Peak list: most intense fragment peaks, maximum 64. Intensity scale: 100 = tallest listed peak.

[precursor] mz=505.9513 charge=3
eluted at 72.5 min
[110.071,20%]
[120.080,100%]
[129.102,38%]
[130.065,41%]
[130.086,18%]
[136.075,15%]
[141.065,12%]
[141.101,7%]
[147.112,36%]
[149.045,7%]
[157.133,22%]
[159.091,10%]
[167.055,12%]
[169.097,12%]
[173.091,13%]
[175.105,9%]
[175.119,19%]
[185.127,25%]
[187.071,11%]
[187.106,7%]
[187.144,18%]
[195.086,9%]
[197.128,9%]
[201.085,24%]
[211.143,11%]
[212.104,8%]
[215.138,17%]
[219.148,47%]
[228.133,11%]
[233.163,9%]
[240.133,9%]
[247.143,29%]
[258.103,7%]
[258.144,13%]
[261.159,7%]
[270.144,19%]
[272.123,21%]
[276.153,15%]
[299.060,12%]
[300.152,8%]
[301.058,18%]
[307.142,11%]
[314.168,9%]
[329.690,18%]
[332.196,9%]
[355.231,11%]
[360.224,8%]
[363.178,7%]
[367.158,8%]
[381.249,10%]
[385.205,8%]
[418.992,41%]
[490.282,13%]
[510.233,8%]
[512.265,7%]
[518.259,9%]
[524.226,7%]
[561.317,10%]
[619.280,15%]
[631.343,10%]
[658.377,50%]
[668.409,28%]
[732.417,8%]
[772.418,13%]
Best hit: VFIAEALNPATIEK
How sure: 99%
Other candidates: none
Mods: none
Error: -1.6 ppm
Cleavages seen: 9 of 13
Protein's organism: Nitrospira moscoviensis
Order not shown by the fragments: V1-F2, A4-A6, T11-I12
Annotated peaks:
147.112,y1
276.153,y2
490.282,y4
561.317,y5
658.377,y6
329.690,y6^2
772.418,y7
247.143,b2
360.224,b3
631.343,b6
129.102,y1-H2O
130.086,y1-NH3
258.144,y2-H2O
219.148,a2
270.144,internal PAT
272.123,internal AEA
314.168,internal IAE
332.196,internal FIA
385.205,internal IAEA
512.265,internal PATIE
120.080,Imm-F

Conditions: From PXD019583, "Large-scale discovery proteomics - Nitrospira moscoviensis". Taxon: Nitrospira moscoviensis. The sample: run type: fraction series; strain: M-1; genome: NZ_CP011801.1; material: cells; medium: NOB mineral salts medium with nitrite; setting: membrane bioreactor, steady state; extract: soluble protein fraction, high pH reversed-phase fractionated; fraction: high pH fraction 6. Cleaved with trypsin. The data come from Q Exactive.